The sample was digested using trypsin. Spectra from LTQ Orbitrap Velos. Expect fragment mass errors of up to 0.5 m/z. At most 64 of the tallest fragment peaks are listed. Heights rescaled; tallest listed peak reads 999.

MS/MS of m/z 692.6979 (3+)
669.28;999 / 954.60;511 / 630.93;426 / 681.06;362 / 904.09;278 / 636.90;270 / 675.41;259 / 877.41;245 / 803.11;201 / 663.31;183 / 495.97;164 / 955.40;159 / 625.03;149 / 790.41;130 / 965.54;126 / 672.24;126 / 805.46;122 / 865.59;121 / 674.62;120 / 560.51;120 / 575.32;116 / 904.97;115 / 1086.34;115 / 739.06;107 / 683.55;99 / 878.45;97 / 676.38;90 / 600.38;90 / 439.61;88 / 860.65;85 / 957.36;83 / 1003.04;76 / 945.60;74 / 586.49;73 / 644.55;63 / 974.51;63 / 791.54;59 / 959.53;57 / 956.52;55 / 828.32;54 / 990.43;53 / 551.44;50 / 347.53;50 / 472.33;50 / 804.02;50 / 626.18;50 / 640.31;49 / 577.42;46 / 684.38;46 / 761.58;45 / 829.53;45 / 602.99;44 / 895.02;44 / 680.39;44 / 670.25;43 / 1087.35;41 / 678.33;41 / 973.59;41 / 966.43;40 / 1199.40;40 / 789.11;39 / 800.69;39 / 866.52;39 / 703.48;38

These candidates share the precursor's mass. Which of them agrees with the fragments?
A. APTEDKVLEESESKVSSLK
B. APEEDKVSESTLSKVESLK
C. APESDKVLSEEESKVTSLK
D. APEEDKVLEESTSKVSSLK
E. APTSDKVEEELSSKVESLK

It is E, APTSDKVEEELSSKVESLK. Match counts for b and y ions: 10 for A, 10 for B, 8 for C, 7 for D and 25 for E.

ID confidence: near certain, 99%
Fragment matches:
mz,ion
472.33,b5
495.97,y9++
560.51,y10++
575.32,y5
600.38,b11++ or b6
625.03,y11++
636.90,y17+++
669.28,y18+++
703.48,y6
739.06,y13++
790.41,y7
791.54,y7 isotope
803.11,y14++
828.32,b8
860.65,y15++
865.59,b16++
877.41,y8
878.45,y8 isotope
904.09,y16++
954.60,y17++
957.36,b9
965.54,b18++
990.43,y9
1003.04,y18++
1086.34,b10
1087.35,b10 isotope
1199.40,b11